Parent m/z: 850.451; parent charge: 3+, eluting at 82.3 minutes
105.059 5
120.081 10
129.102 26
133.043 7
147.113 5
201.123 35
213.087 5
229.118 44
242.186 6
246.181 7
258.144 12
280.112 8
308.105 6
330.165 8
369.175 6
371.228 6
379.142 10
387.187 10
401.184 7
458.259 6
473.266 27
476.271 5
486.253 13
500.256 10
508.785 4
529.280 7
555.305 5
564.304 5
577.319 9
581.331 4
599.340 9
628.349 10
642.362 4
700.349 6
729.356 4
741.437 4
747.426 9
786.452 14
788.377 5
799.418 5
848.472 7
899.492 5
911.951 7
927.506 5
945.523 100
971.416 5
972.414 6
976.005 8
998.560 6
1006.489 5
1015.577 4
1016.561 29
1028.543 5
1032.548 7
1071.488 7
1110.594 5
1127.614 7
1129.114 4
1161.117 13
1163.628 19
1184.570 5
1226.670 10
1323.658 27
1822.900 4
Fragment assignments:
m/z 120.081: Imm-F
m/z 129.102: y1-H2O
m/z 133.043: Imm-C(cam)
m/z 147.113: y1
m/z 201.123: a2
m/z 229.118: b2
m/z 242.186: int IK
m/z 246.181: y2
m/z 258.144: int TGV
m/z 280.112: int C[+57.0215]F-CO
m/z 308.105: int C[+57.0215]F
m/z 330.165: b3
m/z 369.175: b4-H2O
m/z 371.228: int TGVI
m/z 379.142: int C[+57.0215]FA
m/z 387.187: b4
m/z 401.184: int PGM[+15.9949]V
m/z 458.259: y4-H2O
m/z 473.266: y9²⁺
m/z 476.271: y4
m/z 486.253: b5
m/z 500.256: int PGM[+15.9949]VV
m/z 508.785: y10²⁺
m/z 555.305: b11-H2O²⁺
m/z 564.304: b11²⁺
m/z 577.319: y5
m/z 581.331: b6-H2O
m/z 599.340: b6
m/z 747.426: y7
m/z 848.472: y8
m/z 911.951: y17²⁺
m/z 927.506: y9-H2O
m/z 945.523: y9
m/z 976.005: y18²⁺
m/z 998.560: y10-H2O
m/z 1016.561: y10
m/z 1028.543: b10
m/z 1032.548: y19²⁺
m/z 1110.594: y21²⁺
m/z 1127.614: b11
m/z 1129.114: y22-CH4SO²⁺
m/z 1161.117: y22²⁺
m/z 1163.628: y11
m/z 1226.670: b12
m/z 1323.658: y12
m/z 1822.900: y17
First choice: VETGVIKPGM[+15.9949]VVC[+57.0215]FAPTGLTTEVK
Certainty: confident, 99%
Close rivals: none found
PTMs: oxidation on M10 and carbamidomethylation on C13
Theoretical neutral mass: 2548.3281 Da
Bonds covered: 18 of 23
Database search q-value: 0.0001
Stretches of unproven order: V1-E2, P8-M10, G18-L19, T21-E22

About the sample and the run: This one is from Marchantia polymorpha. Sample conditions: run type: fraction series; material: thallus with rhizoids; pooled conditions: Tak-1, Tak-2, Mpfer-1, Mpmri-1; extract: strong cation exchange fractionation; fraction: SCX fraction 6. Digestion of the proteins employed trypsin. The spectra come from Q Exactive Plus, and fragmentation was by HCD.